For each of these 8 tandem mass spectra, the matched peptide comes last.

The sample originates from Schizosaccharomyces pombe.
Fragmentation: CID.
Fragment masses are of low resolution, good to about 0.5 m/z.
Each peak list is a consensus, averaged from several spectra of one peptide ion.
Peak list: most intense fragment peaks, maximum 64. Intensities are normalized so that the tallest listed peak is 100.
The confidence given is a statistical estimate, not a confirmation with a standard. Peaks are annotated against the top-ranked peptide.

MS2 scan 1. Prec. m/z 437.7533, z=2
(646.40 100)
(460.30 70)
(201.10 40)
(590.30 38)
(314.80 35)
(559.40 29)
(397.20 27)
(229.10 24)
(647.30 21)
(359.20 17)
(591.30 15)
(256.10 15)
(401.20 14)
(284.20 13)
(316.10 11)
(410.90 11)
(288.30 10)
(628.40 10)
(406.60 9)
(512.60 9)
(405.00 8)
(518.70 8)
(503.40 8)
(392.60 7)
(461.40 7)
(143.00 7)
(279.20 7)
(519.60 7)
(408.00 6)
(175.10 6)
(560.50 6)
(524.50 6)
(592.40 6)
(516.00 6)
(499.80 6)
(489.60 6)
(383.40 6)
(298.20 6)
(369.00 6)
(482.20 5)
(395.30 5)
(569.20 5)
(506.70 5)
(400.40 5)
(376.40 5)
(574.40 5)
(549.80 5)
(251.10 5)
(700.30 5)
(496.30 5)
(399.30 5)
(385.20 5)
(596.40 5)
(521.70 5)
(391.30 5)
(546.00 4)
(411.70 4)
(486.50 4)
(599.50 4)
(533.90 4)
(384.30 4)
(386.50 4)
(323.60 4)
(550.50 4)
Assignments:
| m/z | ion |
|---|---|
| 175.10 | y_1 |
| 201.10 | a_2 |
| 229.10 | b_2 |
| 288.30 | y_2 |
| 298.20 | b_3-H2O |
| 314.80 | y_6-H2O^2 |
| 316.10 | b_3 |
| 359.20 | y_3 |
| 397.20 | b_4-H2O |
| 460.30 | y_4 |
| 461.40 | y_4 13C |
| 559.40 | y_5 |
| 560.50 | y_5 13C |
| 628.40 | y_6-H2O |
| 646.40 | y_6 |
| 647.30 | y_6 13C |
| 700.30 | b_7 |
Suggested sequence: DLSVTAIR, 99%
PTMs: none; Monoisotopic mass: 873.4920 Da

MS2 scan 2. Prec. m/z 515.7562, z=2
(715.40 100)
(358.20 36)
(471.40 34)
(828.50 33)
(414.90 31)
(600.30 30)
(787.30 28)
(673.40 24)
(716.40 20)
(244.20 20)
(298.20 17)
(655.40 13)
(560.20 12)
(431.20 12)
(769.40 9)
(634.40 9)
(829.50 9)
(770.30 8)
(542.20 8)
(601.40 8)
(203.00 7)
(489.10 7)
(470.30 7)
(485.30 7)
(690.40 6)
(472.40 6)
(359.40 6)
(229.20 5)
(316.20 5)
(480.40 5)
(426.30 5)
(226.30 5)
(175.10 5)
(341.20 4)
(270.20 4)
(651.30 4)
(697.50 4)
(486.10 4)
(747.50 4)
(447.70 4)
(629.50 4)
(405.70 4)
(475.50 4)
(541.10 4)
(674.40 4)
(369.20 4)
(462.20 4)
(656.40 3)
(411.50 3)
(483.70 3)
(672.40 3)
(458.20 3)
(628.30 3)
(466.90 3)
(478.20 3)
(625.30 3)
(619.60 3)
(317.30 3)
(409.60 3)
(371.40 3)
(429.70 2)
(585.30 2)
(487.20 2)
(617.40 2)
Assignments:
| m/z | ion |
|---|---|
| 175.10 | a_2 |
| 203.00 | b_2 |
| 244.20 | y_2 |
| 298.20 | b_3-H2O |
| 316.20 | b_3 |
| 341.20 | y_3-NH3 |
| 358.20 | y_3 |
| 359.40 | y_3 13C |
| 414.90 | y_7^2 |
| 431.20 | b_4 |
| 471.40 | y_4 |
| 472.40 | y_4 13C |
| 542.20 | b_5-H2O |
| 560.20 | b_5 |
| 600.30 | y_5 |
| 601.40 | y_5 13C |
| 655.40 | b_6-H2O |
| 656.40 | b_6-H2O 13C |
| 673.40 | b_6 |
| 674.40 | b_6 13C |
| 715.40 | y_6 |
| 716.40 | y_6 13C |
| 769.40 | b_7-H2O |
| 787.30 | b_7 |
| 828.50 | y_7 |
| 829.50 | y_7 13C |
Suggested sequence: DSLDELNPK, 99%
PTMs: none; Monoisotopic mass: 1029.4979 Da

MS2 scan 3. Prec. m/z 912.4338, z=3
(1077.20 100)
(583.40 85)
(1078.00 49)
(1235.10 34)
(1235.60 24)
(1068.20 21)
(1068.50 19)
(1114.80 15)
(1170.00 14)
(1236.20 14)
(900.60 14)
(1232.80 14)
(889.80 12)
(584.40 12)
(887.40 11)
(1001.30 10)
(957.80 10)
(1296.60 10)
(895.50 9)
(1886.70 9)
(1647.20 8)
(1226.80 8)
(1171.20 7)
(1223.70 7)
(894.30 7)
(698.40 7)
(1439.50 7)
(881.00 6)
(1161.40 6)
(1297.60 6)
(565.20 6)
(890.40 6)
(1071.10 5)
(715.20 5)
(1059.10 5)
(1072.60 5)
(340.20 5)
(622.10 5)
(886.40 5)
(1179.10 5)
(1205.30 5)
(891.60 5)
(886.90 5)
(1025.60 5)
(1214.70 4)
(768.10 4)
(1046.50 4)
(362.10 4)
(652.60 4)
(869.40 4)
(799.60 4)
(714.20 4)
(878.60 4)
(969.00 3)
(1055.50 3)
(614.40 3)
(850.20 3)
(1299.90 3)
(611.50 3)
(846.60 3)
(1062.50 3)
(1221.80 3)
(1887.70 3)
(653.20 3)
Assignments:
| m/z | ion |
|---|---|
| 583.40 | y_5 |
| 584.40 | y_5 13C |
| 869.40 | y_8-NH3 |
| 881.00 | b_16-H2O^2 |
| 886.40 | y_8 |
| 889.80 | b_16^2 |
| 895.50 | b_8 |
| 957.80 | y_9 |
| 969.00 | b_18^2 |
| 1055.50 | y_10-NH3 |
| 1068.20 | b_20-H2O^2 |
| 1071.10 | y_20^2 |
| 1072.60 | y_10 |
| 1077.20 | b_20^2 |
| 1114.80 | y_21^2 |
| 1170.00 | y_22-H2O^2 or y_22-NH3^2 |
| 1223.70 | b_23-H2O^2 |
| 1232.80 | b_23^2 |
| 1235.10 | y_23^2 |
| 1296.60 | y_12 |
| 1297.60 | y_12 13C |
| 1299.90 | y_24^2 |
Suggested sequence: HELQSSNVENTTVSHDASTDPTLPR, 99%
PTMs: none; Monoisotopic mass: 2734.2794 Da

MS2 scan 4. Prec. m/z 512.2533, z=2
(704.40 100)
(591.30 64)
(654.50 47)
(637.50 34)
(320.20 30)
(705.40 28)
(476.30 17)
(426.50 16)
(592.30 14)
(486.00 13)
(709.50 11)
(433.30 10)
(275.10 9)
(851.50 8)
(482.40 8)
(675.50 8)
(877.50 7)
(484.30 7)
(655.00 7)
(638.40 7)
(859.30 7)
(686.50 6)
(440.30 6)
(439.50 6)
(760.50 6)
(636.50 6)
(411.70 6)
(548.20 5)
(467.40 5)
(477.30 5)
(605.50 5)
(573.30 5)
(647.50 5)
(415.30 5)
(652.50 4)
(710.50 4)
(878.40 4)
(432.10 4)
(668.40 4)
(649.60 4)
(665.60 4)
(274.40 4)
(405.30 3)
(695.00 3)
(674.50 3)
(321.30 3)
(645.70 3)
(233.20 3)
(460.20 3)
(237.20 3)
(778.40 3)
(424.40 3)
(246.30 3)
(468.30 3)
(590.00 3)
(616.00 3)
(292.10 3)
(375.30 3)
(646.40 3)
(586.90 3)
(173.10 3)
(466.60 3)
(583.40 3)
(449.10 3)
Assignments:
| m/z | ion |
|---|---|
| 173.10 | b_2 |
| 246.30 | y_2 |
| 292.10 | a_3 |
| 320.20 | b_3 |
| 375.30 | y_3 |
| 405.30 | a_4 |
| 415.30 | b_4-H2O |
| 426.50 | y_7^2 |
| 433.30 | b_4 |
| 476.30 | y_4 |
| 477.30 | y_4 13C |
| 548.20 | b_5 |
| 573.30 | y_5-H2O |
| 591.30 | y_5 |
| 592.30 | y_5 13C |
| 686.50 | y_6-H2O |
| 704.40 | y_6 |
| 705.40 | y_6 13C |
| 778.40 | b_7 |
| 851.50 | y_7 |
| 877.50 | b_8 |
| 878.40 | b_8 13C |
Suggested sequence: DGFLDTEVK, 99%
PTMs: none; Monoisotopic mass: 1022.4920 Da

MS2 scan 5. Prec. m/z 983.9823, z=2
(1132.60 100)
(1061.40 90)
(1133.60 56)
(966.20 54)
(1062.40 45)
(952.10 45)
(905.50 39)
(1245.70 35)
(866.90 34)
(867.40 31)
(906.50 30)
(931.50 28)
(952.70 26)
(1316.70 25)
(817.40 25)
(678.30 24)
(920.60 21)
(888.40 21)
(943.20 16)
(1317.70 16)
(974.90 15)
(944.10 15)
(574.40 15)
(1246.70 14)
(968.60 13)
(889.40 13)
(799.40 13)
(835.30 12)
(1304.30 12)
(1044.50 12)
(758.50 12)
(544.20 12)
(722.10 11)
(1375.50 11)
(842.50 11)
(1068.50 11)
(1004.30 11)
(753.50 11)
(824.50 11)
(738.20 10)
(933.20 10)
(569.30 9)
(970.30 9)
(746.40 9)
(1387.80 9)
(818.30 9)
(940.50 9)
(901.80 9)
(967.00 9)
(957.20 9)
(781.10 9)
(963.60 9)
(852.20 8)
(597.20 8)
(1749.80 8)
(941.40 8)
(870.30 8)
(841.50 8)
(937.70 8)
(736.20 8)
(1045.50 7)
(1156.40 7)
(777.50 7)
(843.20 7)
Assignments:
| m/z | ion |
|---|---|
| 574.40 | y_5 |
| 722.10 | b_9 |
| 738.20 | y_15^2 |
| 758.50 | y_7 |
| 817.40 | b_10-H2O |
| 818.30 | b_10-H2O 13C |
| 835.30 | b_10 |
| 888.40 | b_11-H2O or y_8-NH3 |
| 905.50 | y_8 |
| 963.60 | b_12 |
| 974.90 | precursor-H2O^2 |
| 1004.30 | y_9 |
| 1044.50 | b_13-H2O or y_10-NH3 |
| 1061.40 | y_10 |
| 1132.60 | y_11 |
| 1133.60 | y_11 13C |
| 1245.70 | y_12 |
| 1246.70 | y_12 13C |
| 1316.70 | y_13 |
| 1317.70 | y_13 13C |
| 1375.50 | b_16-H2O |
| 1387.80 | y_14 |
| 1749.80 | b_19 |
Suggested sequence: GM[Oxidation]GSSGSAAIAGVM[Oxidation]LANEIAK, 99%
PTMs: oxidation on M2 and oxidation on M14; Monoisotopic mass: 1965.9500 Da

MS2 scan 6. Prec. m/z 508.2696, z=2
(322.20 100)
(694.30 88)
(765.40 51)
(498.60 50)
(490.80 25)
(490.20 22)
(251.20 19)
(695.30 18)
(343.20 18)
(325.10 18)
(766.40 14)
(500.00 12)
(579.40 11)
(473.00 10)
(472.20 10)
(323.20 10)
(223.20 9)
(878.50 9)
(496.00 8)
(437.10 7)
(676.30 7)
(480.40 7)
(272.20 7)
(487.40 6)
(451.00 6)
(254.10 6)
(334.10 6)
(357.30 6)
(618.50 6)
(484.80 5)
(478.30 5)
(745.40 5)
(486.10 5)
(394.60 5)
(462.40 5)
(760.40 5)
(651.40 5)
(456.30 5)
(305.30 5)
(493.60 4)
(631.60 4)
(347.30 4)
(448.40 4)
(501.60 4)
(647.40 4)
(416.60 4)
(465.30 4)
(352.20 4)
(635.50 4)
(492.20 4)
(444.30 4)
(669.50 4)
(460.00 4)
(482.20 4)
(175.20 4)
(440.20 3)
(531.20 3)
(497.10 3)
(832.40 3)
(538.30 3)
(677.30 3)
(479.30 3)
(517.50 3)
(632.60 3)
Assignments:
| m/z | ion |
|---|---|
| 175.20 | y_1 |
| 223.20 | a_2 |
| 251.20 | b_2 |
| 322.20 | y_2 |
| 478.30 | b_4 |
| 538.30 | y_4 |
| 579.40 | b_5 |
| 651.40 | y_5 |
| 676.30 | b_6-H2O |
| 694.30 | b_6 |
| 695.30 | b_6 13C |
| 765.40 | y_6 |
| 766.40 | y_6 13C |
| 878.50 | y_7 |
Suggested sequence: HINLTDFR, 99%
PTMs: none; Monoisotopic mass: 1014.5247 Da

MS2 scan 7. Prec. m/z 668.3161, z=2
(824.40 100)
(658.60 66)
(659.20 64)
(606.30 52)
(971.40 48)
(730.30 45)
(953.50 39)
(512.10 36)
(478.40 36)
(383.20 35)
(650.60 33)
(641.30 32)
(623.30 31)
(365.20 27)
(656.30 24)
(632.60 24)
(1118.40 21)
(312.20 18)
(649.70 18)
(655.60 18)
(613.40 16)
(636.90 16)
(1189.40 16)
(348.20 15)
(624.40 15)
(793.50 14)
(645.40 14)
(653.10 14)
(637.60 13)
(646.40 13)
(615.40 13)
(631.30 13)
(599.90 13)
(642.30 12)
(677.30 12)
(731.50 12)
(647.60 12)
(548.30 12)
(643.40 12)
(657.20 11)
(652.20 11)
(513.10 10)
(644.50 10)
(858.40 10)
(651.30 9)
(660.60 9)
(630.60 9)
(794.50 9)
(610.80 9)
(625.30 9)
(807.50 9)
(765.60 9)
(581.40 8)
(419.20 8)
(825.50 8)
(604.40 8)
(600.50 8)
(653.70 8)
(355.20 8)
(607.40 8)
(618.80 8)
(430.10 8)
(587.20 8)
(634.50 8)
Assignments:
| m/z | ion |
|---|---|
| 312.20 | b_3 |
| 355.20 | a_4 |
| 365.20 | y_3 |
| 383.20 | b_4 |
| 478.40 | y_4 |
| 512.10 | b_5 |
| 513.10 | b_5 13C |
| 548.30 | y_10^2 |
| 606.30 | y_5 |
| 607.40 | y_5 13C |
| 641.30 | b_6-H2O |
| 642.30 | b_6-H2O 13C |
| 677.30 | y_6 |
| 730.30 | b_7 |
| 824.40 | y_7 |
| 825.50 | y_7 13C |
| 858.40 | b_8 |
| 953.50 | y_8 |
| 971.40 | b_9 |
| 1118.40 | b_10 |
| 1189.40 | b_11 |
Suggested sequence: E[Glu->pyro-Glu]EAAEFAQLM[Oxidation]AK, 99%
PTMs: cyclisation to pyroglutamate on E1 and oxidation on M10; Monoisotopic mass: 1334.6177 Da

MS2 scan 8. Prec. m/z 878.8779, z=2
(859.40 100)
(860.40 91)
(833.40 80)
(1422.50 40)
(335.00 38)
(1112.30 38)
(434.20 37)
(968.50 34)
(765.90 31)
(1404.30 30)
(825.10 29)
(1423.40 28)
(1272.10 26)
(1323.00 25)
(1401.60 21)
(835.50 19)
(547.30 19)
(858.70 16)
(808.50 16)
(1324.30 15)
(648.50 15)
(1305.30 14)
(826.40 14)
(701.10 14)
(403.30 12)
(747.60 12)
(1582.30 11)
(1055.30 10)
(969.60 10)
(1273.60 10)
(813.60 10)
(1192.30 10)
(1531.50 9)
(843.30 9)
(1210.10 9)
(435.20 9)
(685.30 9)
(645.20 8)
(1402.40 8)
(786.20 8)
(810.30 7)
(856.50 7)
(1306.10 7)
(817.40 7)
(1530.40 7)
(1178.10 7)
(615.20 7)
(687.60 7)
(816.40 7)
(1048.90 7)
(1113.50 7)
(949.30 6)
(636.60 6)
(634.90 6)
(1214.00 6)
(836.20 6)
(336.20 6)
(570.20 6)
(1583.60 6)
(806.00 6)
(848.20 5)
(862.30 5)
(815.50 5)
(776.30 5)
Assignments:
| m/z | ion |
|---|---|
| 335.00 | y_2 |
| 434.20 | y_3 |
| 435.20 | y_3 13C |
| 547.30 | y_4 |
| 636.60 | y_10^2 |
| 645.20 | b_5 |
| 648.50 | y_5 |
| 685.30 | b_6-NH3 |
| 765.90 | y_12^2 |
| 808.50 | y_6 |
| 813.60 | y_13-H2O^2 |
| 949.30 | b_8 |
| 968.50 | y_7 |
| 969.60 | y_7 13C |
| 1055.30 | y_8 |
| 1112.30 | y_9 |
| 1113.50 | y_9 13C |
| 1192.30 | b_10-H2O |
| 1401.60 | y_11 |
| 1402.40 | y_11 13C |
| 1422.50 | b_12 |
| 1423.40 | b_12 13C |
| 1530.40 | y_12 |
Suggested sequence: IIEEC[Carbamidomethyl]GSC[Carbamidomethyl]C[Carbamidomethyl]TLVC[Carbamidomethyl]R, 99%
PTMs: carbamidomethylation on C5, carbamidomethylation on C8, carbamidomethylation on C9 and carbamidomethylation on C13; Monoisotopic mass: 1755.7412 Da